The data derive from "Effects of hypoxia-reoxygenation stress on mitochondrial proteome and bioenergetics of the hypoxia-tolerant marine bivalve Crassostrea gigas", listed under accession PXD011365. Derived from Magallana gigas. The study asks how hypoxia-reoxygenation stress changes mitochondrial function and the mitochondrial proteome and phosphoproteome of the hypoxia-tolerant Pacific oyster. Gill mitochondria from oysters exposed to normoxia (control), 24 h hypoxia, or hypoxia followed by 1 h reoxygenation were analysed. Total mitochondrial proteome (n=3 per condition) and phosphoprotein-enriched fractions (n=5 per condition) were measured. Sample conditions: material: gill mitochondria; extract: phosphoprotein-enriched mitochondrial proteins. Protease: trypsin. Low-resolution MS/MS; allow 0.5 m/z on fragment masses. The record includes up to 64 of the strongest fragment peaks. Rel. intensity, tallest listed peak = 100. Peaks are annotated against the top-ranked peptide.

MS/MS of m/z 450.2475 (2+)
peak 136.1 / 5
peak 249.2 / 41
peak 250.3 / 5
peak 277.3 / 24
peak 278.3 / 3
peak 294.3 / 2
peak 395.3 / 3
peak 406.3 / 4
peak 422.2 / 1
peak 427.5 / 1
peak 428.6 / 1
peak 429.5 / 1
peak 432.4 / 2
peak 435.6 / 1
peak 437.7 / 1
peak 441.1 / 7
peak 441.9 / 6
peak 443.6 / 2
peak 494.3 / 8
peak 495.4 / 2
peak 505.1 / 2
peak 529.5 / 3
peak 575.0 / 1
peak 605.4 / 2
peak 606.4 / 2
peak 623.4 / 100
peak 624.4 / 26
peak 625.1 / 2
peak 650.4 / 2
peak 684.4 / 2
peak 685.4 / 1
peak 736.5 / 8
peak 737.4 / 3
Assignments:
y2+ +FK	294.3
y3+ +T	395.3
y4+ +V	494.3
y5+ +E	623.4
y6+ +L	736.5
b2+ +YL	277.3
b3+ +E	406.3
a2+	249.2
y4+ isotope	495.4
y5+ isotope	624.4
y6+ isotope	737.4
Top candidate: YLEVTFK (99%)
Modified residues: none; Chemical formula: C44H66N8O12; Calculated mass: 898.4800 Da; Error: +0.5 ppm; Neutral mass: 898.480 Da; Order not fixed by the main ion series: F6-K7